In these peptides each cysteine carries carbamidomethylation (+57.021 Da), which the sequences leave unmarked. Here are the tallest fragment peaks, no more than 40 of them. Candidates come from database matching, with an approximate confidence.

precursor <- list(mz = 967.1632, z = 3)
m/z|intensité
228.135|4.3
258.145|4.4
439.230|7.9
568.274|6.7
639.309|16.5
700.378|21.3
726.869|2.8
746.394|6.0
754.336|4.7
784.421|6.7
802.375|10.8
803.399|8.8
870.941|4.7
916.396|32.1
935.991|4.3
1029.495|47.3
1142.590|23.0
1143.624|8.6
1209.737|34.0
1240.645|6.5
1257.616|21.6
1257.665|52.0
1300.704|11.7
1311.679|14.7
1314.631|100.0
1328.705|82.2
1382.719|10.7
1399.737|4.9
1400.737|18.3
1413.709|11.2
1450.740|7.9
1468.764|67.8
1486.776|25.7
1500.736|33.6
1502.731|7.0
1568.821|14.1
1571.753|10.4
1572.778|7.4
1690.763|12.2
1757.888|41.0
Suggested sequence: GVTLTHHGILNNAASVGDILNYAEYTR, probability 99%
Modified residues: none
Molecular formula: C127H199N37O41
Calculated monoisotopic mass: 2898.4624 Da
Precursor mass error: +1.8 ppm
Bonds covered: 15 of 26
Protein: Medium-chain acyl-CoA ligase ACSF2, mitochondrial (NEMVEDRAFT_v1g237955, A7RFX5)
Peak identities:
- 439.230: y3
- 568.274: y4
- 639.309: y5
- 802.375: y6
- 1029.495: y8
- 1142.590: y9
- 1257.616: y10
- 1314.631: y11
- 1413.709: y12
- 1500.736: y13
- 1571.753: y14
- 258.145: b3
- 746.394: b7
- 1143.624: b11
- 1257.665: b12
- 1328.705: b13
- 1399.737: b14
- 700.378: b14²⁺
- 1486.776: b15
- 1757.888: b18
- 935.991: b19²⁺
- 1240.645: b12-NH3
- 1311.679: b13-NH3
- 1382.719: b14-NH3
- 1468.764: b15-H2O
- 1568.821: b16-NH3
- 784.421: b16-H2O²⁺
- 870.941: b18-NH3²⁺
- 1300.704: a13
- 228.135: LN internal

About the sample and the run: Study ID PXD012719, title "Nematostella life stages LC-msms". The sample was taken from Nematostella vectensis. Enzyme: trypsin. Spectra were acquired on Q Exactive. Fragment peaks have been charge-reduced to 1+ wherever their charge could be determined.